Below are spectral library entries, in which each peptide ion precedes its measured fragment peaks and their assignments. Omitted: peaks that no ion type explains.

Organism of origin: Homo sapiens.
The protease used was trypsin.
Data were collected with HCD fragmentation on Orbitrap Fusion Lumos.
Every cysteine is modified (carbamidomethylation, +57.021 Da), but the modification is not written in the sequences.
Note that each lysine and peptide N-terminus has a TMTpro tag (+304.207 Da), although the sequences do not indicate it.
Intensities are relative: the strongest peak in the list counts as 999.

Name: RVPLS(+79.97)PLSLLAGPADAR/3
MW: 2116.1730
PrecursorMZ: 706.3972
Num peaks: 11
175.119 174 y1
246.156 802 y2
305.215 999 tag ion
420.275 414 b5-H3PO4^2
543.358 113 b2-NH3
568.860 127 b8-H3PO4^2
586.295 139 y6
657.332 166 y7
970.531 103 y10
1180.668 177 y12
1181.671 222 y12 isotope
Assignment confidence: very strong, 99%

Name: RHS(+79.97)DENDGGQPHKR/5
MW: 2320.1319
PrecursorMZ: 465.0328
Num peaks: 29
110.071 135 imm H
175.119 250 y1
186.087 44 internal GQ
235.119 97 internal PH
281.182 140 y4^3
294.138 57 b4^3
299.691 103 b2^2
304.214 85 y2^2
305.214 102 tag ion
334.202 204 b3-H3PO4^2
364.230 44 y3-NH3^2
372.743 192 y3^2
391.715 538 b4-H3PO4^2
412.757 65 y4-NH3^2
421.270 999 y4^2
440.703 135 b4^2
456.236 188 b5-H3PO4^2
461.316 72 b1
476.786 82 y5-NH3^2
505.225 84 b5^2
513.258 249 b6-H3PO4^2
513.810 138 y6^2
542.321 186 y7^2
562.247 82 b6^2
570.771 123 b7-H3PO4^2
590.394 42 y2-NH3
599.282 95 b8-H3PO4^2
599.834 54 y8^2
627.793 143 b9-H3PO4^2
Assignment confidence: very strong, 99%